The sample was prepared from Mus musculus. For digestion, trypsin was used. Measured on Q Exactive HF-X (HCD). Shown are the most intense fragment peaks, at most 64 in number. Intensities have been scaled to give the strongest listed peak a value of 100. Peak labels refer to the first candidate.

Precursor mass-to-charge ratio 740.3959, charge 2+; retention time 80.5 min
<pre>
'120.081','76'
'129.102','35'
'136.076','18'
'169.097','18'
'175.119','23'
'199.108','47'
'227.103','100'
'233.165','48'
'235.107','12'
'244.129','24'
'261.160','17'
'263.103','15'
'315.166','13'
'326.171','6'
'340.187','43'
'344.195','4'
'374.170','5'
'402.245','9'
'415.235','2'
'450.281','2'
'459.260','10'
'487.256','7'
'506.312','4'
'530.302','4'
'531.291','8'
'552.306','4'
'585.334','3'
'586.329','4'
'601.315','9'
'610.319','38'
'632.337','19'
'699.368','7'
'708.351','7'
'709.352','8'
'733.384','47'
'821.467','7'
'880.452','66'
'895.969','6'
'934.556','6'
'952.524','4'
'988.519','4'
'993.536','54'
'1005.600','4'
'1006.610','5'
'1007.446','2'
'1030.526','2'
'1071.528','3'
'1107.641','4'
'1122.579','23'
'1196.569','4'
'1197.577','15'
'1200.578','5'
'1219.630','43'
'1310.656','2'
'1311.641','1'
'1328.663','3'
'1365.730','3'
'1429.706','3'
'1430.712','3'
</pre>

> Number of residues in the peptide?
The peptide is 12 residues long.

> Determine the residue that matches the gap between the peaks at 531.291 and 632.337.
A residue mass of 101.048, that of threonine (T), matches the observed gap of 101.046.

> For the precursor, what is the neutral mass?
1478.777 Da, which is the difference m/z − 1.00728 multiplied by 2.

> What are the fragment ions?
175.119: y1 | 402.245: y3 | 531.291: y4 | 632.337: y5 | 733.384: y6 | 880.452: y7 | 993.536: y8 | 1122.579: y9 | 1219.630: y10 | 610.319: y10++ | 261.160: b2 | 487.256: b4 | 601.315: y10-H2O++ | 233.165: a2 | 459.260: a4 | 199.108: internal PE-CO | 227.103: internal PE | 340.187: internal PEL | 374.170: internal FPE | 120.081: imm. F

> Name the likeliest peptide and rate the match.
LFPELFTTENLR
Probability: 99%

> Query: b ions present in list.
b2 and b4.

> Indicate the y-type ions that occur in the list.
y1, y3, y4, y5, y6, y7, y8, y9 and y10.